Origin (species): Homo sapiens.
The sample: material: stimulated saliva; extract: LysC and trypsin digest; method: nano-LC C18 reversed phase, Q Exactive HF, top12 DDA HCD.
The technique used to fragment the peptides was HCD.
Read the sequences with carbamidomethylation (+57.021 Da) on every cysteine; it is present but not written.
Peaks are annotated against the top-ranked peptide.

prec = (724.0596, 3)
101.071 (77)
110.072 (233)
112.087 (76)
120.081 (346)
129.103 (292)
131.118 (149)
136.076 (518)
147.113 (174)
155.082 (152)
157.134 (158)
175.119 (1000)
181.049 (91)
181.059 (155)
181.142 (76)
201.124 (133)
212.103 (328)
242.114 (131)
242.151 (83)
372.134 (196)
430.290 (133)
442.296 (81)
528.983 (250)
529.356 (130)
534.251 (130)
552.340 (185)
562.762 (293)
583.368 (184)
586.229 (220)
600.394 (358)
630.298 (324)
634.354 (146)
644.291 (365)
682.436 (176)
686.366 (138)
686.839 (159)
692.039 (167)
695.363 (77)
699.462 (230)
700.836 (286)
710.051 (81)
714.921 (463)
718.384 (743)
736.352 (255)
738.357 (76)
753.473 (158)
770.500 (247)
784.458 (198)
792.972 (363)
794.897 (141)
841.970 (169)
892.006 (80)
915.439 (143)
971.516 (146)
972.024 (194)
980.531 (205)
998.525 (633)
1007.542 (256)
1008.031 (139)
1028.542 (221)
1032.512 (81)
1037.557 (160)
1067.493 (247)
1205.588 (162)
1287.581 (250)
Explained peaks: 175.119 = y1; 430.290 = y3; 529.356 = y4; 600.394 = y5; 699.462 = y6; 770.500 = y7; 442.296 = y8²⁺; 552.340 = y10²⁺; 714.921 = y13²⁺; 792.972 = y14²⁺; 212.103 = b2; 372.134 = b3; 586.229 = b5; 1067.493 = b9; 534.251 = b9²⁺; 562.762 = b10²⁺; 1287.581 = b11; 644.291 = b11²⁺; 700.836 = b12²⁺; 736.352 = b13²⁺; 998.525 = b18²⁺; 583.368 = y5-NH3; 682.436 = y6-NH3; 753.473 = y7-NH3; 784.458 = y14-NH3²⁺; 841.970 = y15-NH3²⁺; 971.516 = y17-NH3²⁺; 1028.542 = y18-NH3²⁺; 718.384 = p-NH3³⁺; 242.151 = internal-AVA; 112.087 = imm R-NH3; 136.076 = imm Y; 972.024 = y17-NH3²⁺ isotope
Best hit: PNCVDRPVEGYLAVAVVRR, probability 0.99
Modifications: only the fixed ones | Theoretical neutral mass: 2169.1477 Da | Precursor error: +4.3 ppm | Share of listed intensity explained: 65% | Bonds covered: 13 of 18 | Neutral mass: 2169.157 Da | Residues whose order the peaks leave open: P1-N2, V4-D5, P7-E9, V17-R18